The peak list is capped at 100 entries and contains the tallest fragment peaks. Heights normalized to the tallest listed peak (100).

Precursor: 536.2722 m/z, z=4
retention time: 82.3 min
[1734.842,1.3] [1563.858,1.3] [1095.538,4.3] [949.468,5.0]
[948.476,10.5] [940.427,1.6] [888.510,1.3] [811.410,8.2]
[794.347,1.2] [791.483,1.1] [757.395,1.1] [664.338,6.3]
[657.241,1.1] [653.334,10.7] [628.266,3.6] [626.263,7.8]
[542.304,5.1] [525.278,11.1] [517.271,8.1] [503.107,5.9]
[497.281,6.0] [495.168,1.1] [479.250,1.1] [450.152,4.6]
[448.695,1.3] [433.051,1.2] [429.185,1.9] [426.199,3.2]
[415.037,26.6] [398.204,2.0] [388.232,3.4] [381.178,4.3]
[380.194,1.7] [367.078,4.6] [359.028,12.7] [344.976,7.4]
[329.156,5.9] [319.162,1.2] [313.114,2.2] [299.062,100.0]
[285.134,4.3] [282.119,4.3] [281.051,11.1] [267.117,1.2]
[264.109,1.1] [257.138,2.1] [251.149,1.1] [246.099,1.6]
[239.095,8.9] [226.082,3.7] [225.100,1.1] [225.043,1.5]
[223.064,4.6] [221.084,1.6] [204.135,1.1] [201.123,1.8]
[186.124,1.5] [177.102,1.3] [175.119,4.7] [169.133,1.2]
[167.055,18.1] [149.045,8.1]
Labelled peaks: [(525.28, "b5"), (653.33, "b6"), (948.48, "y7"), (811.41, "y6"), (517.27, "y4"), (664.34, "y5"), (497.28, "a5"), (329.16, "b3"), (175.12, "y1"), (1095.54, "y8"), (388.23, "y3")]
Peptide call: GDRPVQIGSHFHFFEVNR, probability 0.99
Molecular formula: C97H140N30O26
Precursor mass error: +2.0 ppm
Share of listed intensity explained: 21%
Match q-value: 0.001
Protein: Urease subunit alpha (ureA, P14916)
Observed mass: 2141.060 Da

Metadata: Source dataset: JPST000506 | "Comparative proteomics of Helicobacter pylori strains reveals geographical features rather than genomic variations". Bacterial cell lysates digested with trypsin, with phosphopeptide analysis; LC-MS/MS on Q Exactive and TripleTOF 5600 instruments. Recorded for this sample: organism: Helicobacter pylori. Protease used: trypsin.